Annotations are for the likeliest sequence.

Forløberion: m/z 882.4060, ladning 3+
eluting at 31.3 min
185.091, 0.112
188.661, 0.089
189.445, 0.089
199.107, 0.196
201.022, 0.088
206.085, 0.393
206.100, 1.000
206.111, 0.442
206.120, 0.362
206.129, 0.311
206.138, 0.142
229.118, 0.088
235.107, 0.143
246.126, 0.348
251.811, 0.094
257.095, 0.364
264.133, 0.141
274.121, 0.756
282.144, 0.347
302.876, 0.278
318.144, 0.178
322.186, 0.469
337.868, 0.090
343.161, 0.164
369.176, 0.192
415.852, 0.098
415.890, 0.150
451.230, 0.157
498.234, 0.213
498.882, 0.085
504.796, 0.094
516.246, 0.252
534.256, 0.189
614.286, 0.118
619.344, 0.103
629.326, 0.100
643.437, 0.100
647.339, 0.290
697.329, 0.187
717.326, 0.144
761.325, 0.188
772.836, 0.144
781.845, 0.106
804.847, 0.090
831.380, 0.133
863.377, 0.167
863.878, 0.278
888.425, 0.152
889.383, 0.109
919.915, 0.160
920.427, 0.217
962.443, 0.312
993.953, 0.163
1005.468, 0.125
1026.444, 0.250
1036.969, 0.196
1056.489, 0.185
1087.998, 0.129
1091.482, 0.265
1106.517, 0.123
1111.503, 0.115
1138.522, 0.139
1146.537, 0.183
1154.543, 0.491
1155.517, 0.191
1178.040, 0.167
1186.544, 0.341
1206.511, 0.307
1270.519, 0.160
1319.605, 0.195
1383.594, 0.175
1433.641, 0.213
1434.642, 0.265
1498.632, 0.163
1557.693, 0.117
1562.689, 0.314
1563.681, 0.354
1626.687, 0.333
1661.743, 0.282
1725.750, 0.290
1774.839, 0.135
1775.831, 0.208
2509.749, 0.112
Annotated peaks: a2 246.13 | b2 274.12 | y2 322.19 | int. VEN 343.16 | y3 451.23 | int. PTTSF 534.26 | y4 614.29 | int. PTTSFL 647.34 | y5-CH4SO 697.33 | y5 761.33 | y12-H2O++ 804.85 | y13-CH4SO++ 831.38 | y13++ 863.38 | y13++ isotope 863.88 | y6 889.38 | y14++ 919.92 | y7-CH4SO 962.44 | y7 1026.44 | y16++ 1036.97 | y8-CH4SO 1091.48 | y19-CH4SO++ 1154.54 | y19-NH3++ 1178.04 | y19++ 1186.54 | y9-CH4SO 1206.51 | y9 1270.52 | y10 1383.59 | y11-CH4SO 1433.64 | y11-CH4SO isotope 1434.64 | y12-CH4SO 1562.69 | y12-CH4SO isotope 1563.68 | y12 1626.69 | y13-CH4SO 1661.74 | y13 1725.75 | y14-CH4SO 1774.84 | y14-CH4SO isotope 1775.83
Putative peptide: LC[+57.0215]PTTSFLVENLDEHQM[+15.9949]YEFR
Estimated probability: 99%
Mods: carbamidomethylation on C2 and oxidation on M17
Elemental formula: C116H173N29O38S2
Theoretical neutral mass: 2644.1938 Da
Matched intensity: 50%
From protein: Titin (Ttn, A2ASS6)
Location: 17137-17157
Species: Mus musculus
Order not shown by the fragments: L1-C2, P3-T5, S6-F7, E10-N11, D13-E14, F20-R21

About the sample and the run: The origin of the sample is Mus musculus. The sample: genotype: wild type; treatment: anti-MCCA antibody pull-down. Protein cleavage by trypsin. Setup: Q Exactive, HCD.